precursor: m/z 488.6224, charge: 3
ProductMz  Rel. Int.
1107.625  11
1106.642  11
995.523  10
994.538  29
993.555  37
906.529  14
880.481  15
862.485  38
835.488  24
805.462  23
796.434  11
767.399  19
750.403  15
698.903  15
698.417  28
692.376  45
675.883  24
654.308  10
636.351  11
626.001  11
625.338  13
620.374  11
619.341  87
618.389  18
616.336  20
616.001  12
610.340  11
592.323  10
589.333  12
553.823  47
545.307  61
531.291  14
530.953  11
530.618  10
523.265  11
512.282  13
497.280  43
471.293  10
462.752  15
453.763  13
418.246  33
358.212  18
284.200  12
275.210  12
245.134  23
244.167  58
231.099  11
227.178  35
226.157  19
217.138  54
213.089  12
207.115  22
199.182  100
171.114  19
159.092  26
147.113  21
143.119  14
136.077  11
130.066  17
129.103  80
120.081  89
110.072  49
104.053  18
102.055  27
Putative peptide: LLMLSAHNILNPK (high, 99%)
Mods: none; Formula: C66H114N18O17S; Theoretical neutral mass: 1462.8330 Da; Error: +8.4 ppm
Fragment annotation:
- immonium M, 104.053
- immonium H, 110.072
- y1-H2O, 129.103
- y1, 147.113
- a2, 199.182
- int. LM-CO, 217.138
- y2-H2O, 226.157
- b2, 227.178
- y2, 244.167
- int. LM, 245.134
- b3, 358.212
- y7++, 418.246
- y8++, 453.763
- b4, 471.293
- b9++, 497.280
- b10-NH3++, 545.307
- b10++, 553.823
- y11-H2O++, 610.340
- y11++, 619.341
- y12++, 675.883
- y6, 698.417
- y7, 835.488
- b8, 880.481
- y8, 906.529
- b9, 993.555
- b10, 1106.642

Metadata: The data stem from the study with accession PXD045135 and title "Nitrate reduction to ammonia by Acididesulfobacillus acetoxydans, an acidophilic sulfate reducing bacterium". This one is from Acididesulfobacillus acetoxydans. Recorded for this sample: strain: DSM 29876; material: cells; medium: anoxic basal medium with glycerol and yeast extract; time: mid-exponential phase; treatment: sulfate as electron acceptor (20 mM sulfate). The enzyme used for digestion was trypsin. Instrument: Orbitrap Exploris 480, HCD.